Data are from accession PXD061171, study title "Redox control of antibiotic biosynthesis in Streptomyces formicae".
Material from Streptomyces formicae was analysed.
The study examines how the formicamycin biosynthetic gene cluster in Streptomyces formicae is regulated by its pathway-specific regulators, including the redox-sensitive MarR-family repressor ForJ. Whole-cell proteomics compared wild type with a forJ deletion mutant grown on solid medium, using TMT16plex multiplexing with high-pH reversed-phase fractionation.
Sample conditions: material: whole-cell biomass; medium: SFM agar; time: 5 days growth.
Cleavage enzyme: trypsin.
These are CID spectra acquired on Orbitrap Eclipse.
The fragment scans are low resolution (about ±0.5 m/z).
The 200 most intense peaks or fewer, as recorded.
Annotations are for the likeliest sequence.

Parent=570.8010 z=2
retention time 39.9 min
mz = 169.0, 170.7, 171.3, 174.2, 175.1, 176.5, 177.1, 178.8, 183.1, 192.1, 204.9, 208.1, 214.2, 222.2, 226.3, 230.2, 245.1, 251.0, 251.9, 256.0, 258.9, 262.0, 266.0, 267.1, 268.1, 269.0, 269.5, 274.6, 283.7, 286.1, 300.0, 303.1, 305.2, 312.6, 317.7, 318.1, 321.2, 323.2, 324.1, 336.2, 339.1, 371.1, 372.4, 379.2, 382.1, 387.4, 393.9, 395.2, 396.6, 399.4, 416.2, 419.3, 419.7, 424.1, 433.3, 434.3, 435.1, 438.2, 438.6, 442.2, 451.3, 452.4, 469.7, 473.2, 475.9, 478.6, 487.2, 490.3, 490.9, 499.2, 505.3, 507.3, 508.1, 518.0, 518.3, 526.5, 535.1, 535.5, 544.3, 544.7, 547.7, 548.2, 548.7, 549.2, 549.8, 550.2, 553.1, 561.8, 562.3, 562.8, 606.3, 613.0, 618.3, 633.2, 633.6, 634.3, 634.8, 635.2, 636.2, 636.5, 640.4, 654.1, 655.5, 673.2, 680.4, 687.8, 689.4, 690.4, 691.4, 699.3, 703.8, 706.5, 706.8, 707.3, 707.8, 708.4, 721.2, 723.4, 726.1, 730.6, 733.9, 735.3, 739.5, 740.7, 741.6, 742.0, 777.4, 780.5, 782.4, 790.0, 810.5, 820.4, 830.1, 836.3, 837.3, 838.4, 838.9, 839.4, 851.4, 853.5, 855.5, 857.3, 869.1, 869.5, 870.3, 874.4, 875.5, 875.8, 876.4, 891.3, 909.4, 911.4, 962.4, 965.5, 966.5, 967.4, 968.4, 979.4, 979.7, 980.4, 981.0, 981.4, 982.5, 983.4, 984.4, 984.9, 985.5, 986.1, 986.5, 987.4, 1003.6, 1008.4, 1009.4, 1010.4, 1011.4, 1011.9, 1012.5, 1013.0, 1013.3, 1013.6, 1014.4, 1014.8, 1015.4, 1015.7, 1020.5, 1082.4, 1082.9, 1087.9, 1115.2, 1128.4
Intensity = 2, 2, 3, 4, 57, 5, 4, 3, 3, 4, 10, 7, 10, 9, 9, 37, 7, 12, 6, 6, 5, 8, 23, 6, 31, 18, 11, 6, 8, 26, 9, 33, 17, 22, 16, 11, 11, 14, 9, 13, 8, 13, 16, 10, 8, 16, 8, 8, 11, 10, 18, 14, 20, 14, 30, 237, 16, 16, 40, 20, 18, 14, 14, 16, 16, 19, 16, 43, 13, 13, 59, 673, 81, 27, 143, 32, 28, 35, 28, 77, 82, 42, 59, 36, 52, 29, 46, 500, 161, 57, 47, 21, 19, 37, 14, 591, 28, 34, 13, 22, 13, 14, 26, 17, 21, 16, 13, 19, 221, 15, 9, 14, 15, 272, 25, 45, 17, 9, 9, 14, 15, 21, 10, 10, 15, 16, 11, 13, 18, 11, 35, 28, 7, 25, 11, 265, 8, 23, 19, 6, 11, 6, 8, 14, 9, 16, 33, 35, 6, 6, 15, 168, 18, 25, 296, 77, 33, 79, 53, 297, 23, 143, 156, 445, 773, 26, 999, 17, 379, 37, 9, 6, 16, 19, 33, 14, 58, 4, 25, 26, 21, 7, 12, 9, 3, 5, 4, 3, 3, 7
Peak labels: 507.3 y4+; 634.3 b3+; 561.8 parent-H2O++; 966.5 b6+; 707.3 y6+; 838.4 b5+; 434.3 b1+; 691.4 b4+; 508.1 y4+ iso1; 967.4 b6+ iso1; 505.3 b2+; 175.1 y1+; 606.3 a3+; 303.1 y2+; 820.4 b5-H2O+; 286.1 y2-NH3+; 435.1 b1+ iso1
Peptide matches:
#1 [+304.2071]-EAEGFQR	confident
Elemental formula: C43[13C]7H78N12[15N]2O16
Explained intensity: 34%
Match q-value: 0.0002
From protein: Butyryl-CoA dehydrogenase (KY5_3581c, A0A291QA75)
Location: 204-210
Order not shown by the fragments: none